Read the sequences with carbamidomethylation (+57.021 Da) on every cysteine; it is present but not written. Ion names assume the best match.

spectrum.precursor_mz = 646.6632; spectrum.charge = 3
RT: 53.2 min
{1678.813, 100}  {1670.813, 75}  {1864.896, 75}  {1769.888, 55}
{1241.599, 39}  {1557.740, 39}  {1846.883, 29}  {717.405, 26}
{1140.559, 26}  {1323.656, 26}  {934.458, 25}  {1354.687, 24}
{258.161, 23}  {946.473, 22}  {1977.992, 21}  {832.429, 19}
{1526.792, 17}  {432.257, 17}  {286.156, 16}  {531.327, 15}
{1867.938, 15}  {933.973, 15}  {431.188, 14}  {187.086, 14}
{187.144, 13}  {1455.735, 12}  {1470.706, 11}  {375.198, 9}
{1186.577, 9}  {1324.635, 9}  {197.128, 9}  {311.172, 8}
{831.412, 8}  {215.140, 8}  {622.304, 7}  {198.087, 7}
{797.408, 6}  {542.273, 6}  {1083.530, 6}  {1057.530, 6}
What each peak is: y_8 at 1057.53 | y_9 at 1186.58 | y_11 at 1470.71 | y_12 at 1557.74 | y_13 at 1670.81 | y_14 at 1769.89 | y_15++ at 933.97
Proposed sequence: APVISFHEEFDRIYSK (99%)
Modified residues: none
Formula: C90H132N22O26
Error: -0.3 ppm
Share of listed intensity explained: 24%
Backbone bonds with an ion: 7 of 15
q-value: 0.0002
From protein: Glucose-6-phosphate 1-epimerase (CAALFM_C501230CA, Q5A1Q0)
Precursor neutral mass: 1936.968 Da
Residues whose order the peaks leave open: F6-H7, E9-K16

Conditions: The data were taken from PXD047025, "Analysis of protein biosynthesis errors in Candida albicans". Taxon: Candida albicans. Conditions of this sample: strain: T0; genotype: wild type; material: cells; medium: YPD; time: exponential phase (OD 1.0-1.5). Enzyme: trypsin. The experiment used Q Exactive as its mass spectrometer.